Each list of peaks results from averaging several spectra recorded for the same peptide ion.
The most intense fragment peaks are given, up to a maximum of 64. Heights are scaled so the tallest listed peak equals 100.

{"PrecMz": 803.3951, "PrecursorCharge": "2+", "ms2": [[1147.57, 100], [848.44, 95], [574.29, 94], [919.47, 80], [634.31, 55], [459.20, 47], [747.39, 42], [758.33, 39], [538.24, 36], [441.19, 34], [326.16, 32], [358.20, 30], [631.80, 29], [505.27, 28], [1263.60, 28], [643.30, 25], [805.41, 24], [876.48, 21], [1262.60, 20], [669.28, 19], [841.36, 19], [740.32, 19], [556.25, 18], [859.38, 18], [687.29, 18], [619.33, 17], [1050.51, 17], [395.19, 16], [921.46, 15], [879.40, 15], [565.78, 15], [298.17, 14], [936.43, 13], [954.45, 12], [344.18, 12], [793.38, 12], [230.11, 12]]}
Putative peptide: ETIDPMATIEFKPN
Posterior probability: 0.99
Modifications: none
Calculated mass: 1604.7756 Da
Intensity explained: 86%
Residues whose order the peaks leave open: E1-I3, K12-N14
Explained peaks:
mz,ion
326.16,b3-H2O+
344.18,b3+
358.20,y3+
441.19,b4-H2O+
459.20,b4+
505.27,y4+
538.24,b5-H2O+
556.25,b5+
565.78,y10-NH3++
574.29,y10++
631.80,y11++
634.31,y5+
643.30,int(PMATIE)
669.28,b6-H2O+
687.29,b6+
740.32,b7-H2O+
747.39,y6+
758.33,b7+
841.36,b8-H2O+
848.44,y7+
859.38,b8+
919.47,y8+
954.45,b9-H2O+
1050.51,y9+
1147.57,y10+
1262.60,y11+
1263.60,y11+ M+1

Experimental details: The sample analysed here came from Zea mays. Fragmentation type: CID.